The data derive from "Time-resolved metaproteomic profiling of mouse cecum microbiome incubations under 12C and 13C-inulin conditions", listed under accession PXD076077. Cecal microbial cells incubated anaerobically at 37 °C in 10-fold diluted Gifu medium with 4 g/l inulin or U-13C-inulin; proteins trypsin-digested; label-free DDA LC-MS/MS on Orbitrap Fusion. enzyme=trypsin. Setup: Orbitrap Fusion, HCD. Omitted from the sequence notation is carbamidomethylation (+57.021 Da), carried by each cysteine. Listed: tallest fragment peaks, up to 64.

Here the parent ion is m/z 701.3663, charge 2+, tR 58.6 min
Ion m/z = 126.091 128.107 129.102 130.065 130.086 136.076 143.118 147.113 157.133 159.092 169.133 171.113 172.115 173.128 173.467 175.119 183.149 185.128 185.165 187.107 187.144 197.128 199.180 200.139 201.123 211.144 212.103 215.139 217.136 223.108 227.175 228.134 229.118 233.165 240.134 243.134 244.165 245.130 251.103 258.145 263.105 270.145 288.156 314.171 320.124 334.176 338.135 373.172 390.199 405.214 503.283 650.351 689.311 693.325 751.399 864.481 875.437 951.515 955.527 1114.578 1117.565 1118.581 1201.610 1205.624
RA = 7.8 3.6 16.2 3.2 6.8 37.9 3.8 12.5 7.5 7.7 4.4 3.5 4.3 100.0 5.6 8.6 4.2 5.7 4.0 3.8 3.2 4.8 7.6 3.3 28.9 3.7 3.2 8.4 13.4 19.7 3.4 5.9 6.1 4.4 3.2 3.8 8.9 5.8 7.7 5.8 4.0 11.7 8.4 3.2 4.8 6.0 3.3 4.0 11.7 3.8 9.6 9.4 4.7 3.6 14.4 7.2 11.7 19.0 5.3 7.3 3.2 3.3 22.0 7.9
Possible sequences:
* SISYSLTFLNEK, near certain
Modified residues: none | Calculated monoisotopic mass: 1400.7187 Da | Error: -0.5 ppm | Explained intensity: 67% | Backbone bonds with an ion: 9 of 11 | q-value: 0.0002 | Measured neutral mass: 1400.718 Da | Residues whose order the peaks leave open: S1-I2, N10-E11
Fragment annotation: 147.113 = y1; 390.199 = y3; 503.283 = y4; 650.351 = y5; 751.399 = y6; 864.481 = y7; 951.515 = y8; 1114.578 = y9; 1201.610 = y10; 201.123 = b2; 288.156 = b3; 129.102 = y1-H2O; 130.086 = y1-NH3; 258.145 = y2-H2O; 373.172 = y3-NH3; 270.145 = b3-H2O; 173.128 = a2; 187.144 = internal LT-CO; 197.128 = internal LT-H2O; 200.139 = internal LN-CO; 215.139 = internal LT; 223.108 = internal SY-CO; 228.134 = internal LN; 251.103 = internal SY; 320.124 = internal SYS-H2O; 338.135 = internal SYS; 136.076 = imm Y